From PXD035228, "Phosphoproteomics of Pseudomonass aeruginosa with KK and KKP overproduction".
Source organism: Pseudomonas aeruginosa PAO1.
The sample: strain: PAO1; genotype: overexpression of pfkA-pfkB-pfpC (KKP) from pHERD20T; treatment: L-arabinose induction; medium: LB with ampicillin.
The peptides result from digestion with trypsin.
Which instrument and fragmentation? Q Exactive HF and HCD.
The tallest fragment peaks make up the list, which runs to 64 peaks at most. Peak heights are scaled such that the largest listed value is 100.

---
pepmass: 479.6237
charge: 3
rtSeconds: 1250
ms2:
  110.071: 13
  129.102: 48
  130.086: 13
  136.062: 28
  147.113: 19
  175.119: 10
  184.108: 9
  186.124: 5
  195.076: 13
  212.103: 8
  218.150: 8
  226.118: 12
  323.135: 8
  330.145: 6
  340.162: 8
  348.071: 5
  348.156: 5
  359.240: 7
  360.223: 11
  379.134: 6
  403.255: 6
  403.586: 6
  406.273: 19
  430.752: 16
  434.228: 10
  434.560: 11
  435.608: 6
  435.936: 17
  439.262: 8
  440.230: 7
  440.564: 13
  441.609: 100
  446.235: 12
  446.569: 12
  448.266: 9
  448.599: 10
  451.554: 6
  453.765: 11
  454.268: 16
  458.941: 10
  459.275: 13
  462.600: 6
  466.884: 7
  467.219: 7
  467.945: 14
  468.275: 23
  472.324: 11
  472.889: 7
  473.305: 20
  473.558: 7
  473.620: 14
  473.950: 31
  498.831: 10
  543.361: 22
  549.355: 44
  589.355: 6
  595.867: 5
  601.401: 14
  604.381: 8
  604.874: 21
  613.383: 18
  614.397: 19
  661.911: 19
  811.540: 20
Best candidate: NPQTGKPIKIAAAK, confident
PTMs: none
Formula: C64H113N19O18
Error: -1.3 ppm
Bonds covered: 10 of 13
Protein: DNA-binding protein HU-beta (hupB, P05384)
Organism: Pseudomonas aeruginosa
Observed mass: 1435.849 Da
Residues whose order the peaks leave open: G5-K6, P7-I8
Fragment matches: 147.113 -> y1, 218.150 -> y2, 360.223 -> y4, 473.305 -> y5, 601.401 -> y6, 811.540 -> y8, 406.273 -> y8++, 498.831 -> y10++, 549.355 -> y11++, 613.383 -> y12++, 661.911 -> y13++, 441.609 -> y13+++, 212.103 -> b2, 340.162 -> b3, 129.102 -> y1-H2O, 130.086 -> y1-NH3, 604.381 -> y12-H2O++, 604.874 -> y12-NH3++, 195.076 -> b2-NH3, 323.135 -> b3-NH3, 184.108 -> a2, 473.620 -> p-H2O+++, 473.950 -> p-NH3+++